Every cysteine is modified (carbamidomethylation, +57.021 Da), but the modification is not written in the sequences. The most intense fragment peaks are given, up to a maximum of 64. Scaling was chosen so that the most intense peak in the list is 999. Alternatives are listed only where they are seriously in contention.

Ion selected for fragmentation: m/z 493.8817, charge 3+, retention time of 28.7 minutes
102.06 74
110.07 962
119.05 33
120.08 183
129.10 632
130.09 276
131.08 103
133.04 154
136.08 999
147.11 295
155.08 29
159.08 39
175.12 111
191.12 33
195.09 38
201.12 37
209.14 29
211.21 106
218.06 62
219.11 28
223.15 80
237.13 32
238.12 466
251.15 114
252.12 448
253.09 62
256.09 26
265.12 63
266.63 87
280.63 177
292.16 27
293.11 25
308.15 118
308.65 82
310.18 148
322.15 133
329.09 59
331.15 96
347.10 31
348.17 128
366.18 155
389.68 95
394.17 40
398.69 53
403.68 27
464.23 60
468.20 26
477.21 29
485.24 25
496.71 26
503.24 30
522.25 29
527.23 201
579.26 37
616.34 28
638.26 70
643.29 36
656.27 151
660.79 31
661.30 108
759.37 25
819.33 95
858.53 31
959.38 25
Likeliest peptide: HLDHGTYEGCYK
Probability correct: 99%
Chemical formula: C64H90N18O21S; Theoretical neutral mass: 1478.6249 Da; Precursor error: -1.1 ppm; Explained intensity: 77%; Cleavages seen: 9 of 11; Neutral mass: 1478.623 Da; Peptide ends: one end was not made by the enzyme; Stretches of unproven order: H1-L2, G9-C10
What each peak is:
102.06 → Imm-E
110.07 → Imm-H
129.10 → y1-H2O
130.09 → y1-NH3
131.08 → internal GT-CO
133.04 → Imm-C(cam)
136.08 → Imm-Y
147.11 → y1
159.08 → internal GT
195.09 → internal HG
218.06 → internal GC
223.15 → a2
251.15 → b2
252.12 → b4++
253.09 → internal DH
265.12 → internal TY
280.63 → b5++
292.16 → y2-H2O
310.18 → y2
322.15 → b6-H2O++
329.09 → internal EGC-H2O
331.15 → b6++
347.10 → internal EGC
348.17 → b3-H2O
366.18 → b3
403.68 → b7-H2O++
468.20 → b8-H2O++
477.21 → b8++
496.71 → b9-H2O++
503.24 → b4
527.23 → y4
638.26 → y5-H2O
643.29 → b6-H2O
656.27 → y5
661.30 → b6
819.33 → y6
959.38 → y8-H2O

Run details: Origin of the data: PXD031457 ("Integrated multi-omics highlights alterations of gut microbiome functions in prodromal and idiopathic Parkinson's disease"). Recorded for this sample: organism: human gut metagenome; material: feces. Proteolysis: trypsin. Instrument of acquisition: Q Exactive HF.